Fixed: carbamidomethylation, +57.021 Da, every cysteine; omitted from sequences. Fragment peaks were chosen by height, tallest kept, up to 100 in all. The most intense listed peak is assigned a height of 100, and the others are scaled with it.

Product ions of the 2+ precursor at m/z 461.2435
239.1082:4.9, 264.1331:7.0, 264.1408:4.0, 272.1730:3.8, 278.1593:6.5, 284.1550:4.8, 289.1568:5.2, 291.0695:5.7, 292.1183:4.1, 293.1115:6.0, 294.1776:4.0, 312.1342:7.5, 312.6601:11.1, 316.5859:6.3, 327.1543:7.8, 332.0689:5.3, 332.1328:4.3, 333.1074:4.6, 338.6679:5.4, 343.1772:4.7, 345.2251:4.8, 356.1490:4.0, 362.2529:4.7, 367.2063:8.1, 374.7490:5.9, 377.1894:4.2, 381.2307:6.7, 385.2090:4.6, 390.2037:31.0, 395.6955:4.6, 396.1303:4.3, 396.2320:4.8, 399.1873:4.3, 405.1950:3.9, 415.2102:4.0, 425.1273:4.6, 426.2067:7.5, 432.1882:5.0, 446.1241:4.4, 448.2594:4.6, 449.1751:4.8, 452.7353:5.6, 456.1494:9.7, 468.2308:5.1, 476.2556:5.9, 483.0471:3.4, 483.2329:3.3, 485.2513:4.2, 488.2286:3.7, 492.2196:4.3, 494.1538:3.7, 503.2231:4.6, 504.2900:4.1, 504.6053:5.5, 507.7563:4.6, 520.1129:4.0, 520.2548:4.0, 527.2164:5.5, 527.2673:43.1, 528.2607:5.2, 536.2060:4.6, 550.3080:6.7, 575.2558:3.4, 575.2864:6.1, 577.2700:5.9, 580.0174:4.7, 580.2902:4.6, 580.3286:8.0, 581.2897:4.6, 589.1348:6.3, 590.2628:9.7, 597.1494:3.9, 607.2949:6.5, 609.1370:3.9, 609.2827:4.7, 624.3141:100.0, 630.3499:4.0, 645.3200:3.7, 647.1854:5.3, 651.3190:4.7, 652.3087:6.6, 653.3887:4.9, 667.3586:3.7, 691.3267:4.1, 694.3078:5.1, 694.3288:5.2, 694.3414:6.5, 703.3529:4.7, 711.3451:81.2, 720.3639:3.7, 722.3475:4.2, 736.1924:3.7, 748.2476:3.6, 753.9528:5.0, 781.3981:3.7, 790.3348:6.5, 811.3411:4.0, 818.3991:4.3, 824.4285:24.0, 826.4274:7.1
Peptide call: PLSPHTNR
P(correct): 0.80
Other possibilities: PISPHTNR (0.15)
Neutral mass: 920.472 Da
Fragment assignments (top candidate): 264.1331 y_4++ | 289.1568 y_2 | 312.6601 y_5++ | 390.2037 y_3 | 452.7353 precursor-NH3++ | 527.2673 y_4 | 607.2949 y_5-NH3 | 624.3141 y_5 | 694.3288 y_6-NH3 | 711.3451 y_6 | 824.4285 y_7

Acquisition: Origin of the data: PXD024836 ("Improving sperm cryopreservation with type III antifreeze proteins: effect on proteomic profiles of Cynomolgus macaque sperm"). Experimental condition: organism: Macaca fascicularis; material: sperm. The protease here was trypsin. The experiment used timsTOF Pro as its mass spectrometer.